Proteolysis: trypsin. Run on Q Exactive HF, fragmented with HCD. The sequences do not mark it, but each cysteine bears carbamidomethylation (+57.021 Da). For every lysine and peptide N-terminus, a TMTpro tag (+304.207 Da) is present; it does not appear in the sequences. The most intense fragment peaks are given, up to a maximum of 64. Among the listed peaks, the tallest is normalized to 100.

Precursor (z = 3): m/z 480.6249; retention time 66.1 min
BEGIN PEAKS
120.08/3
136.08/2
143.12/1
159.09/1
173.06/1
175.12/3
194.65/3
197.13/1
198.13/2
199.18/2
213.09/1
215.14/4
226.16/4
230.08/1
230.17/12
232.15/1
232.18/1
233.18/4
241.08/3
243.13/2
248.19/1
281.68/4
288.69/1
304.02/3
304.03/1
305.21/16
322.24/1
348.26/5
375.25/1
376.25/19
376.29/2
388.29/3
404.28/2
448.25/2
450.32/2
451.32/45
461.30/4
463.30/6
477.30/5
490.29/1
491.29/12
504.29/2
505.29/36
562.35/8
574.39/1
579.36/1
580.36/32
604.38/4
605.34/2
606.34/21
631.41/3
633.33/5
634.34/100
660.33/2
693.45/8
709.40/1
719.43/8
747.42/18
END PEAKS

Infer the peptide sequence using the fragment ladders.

The 3+ precursor ion, m/z 480.6249, has neutral mass 1438.853 Da.

y ions: C-terminus first, starting mass water plus a proton (19.018):
y1 451.32: +432.30 = K(+304.21)
y2 580.36: +129.04 = E
y3 693.45: +113.09 = L/I
Going from the last y ion to the whole peptide (MH+): 746.41 = residues not identified by this step

b ladder (N-terminus first), start = proton (1.007):
b1 376.25: +375.24 = A with the terminal +304.21
b2 505.29: +129.04 = E
b3 634.34: +129.05 = E
b4 747.42: +113.08 = L/I
Beyond the last b ion, up to the whole peptide (MH+, less water): 674.43 = residues not identified by this step

Record: peptide AEEILEK, matched; mass 1438.853 Da, calculated. Caveat: nothing in these steps tells L from I.

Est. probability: 0.95
Assigned peaks: 215.14: int(EI-CO) | 226.16: y1²⁺ | 243.13: int(EI) | 281.68: y2-H2O²⁺ | 305.21: cleaved tag | 348.26: a1 | 376.25: b1 | 451.32: y1 | 477.30: a2 | 505.29: b2 | 562.35: y2-H2O | 580.36: y2 | 606.34: a3 | 634.34: b3 | 693.45: y3 | 719.43: a4 | 747.42: b4